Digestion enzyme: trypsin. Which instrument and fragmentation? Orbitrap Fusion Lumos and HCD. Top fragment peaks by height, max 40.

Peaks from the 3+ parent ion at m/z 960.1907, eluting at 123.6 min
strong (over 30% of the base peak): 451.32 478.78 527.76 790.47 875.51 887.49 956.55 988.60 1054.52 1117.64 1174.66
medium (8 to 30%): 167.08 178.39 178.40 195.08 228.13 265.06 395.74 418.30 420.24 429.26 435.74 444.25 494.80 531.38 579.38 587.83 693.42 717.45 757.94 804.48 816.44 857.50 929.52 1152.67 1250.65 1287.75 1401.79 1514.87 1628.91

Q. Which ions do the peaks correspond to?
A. 956.55 -> y6-H3PO4, 875.51 -> b6, 527.76 -> y6++, 1174.66 -> b9, 790.47 -> y4, 451.32 -> y1, 1117.64 -> b8, 478.78 -> y6-H3PO4++, 988.60 -> b7, 1054.52 -> y6, 1287.75 -> b10, 1152.67 -> y8-H3PO4, 1628.91 -> b13, 717.45 -> b4, 1401.79 -> b11, 418.30 -> b1, 579.38 -> y2, 1514.87 -> b12, 804.48 -> b5, 531.38 -> b2, 693.42 -> y3, 395.74 -> y4++, 265.06 -> PS(ph) internal, 857.50 -> b6-H2O, 228.13 -> IN internal, 1250.65 -> y8

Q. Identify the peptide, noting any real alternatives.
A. (tmtpro)-LLGESALEGINLNPVPS(ph)PNQK(tmtpro), 0.99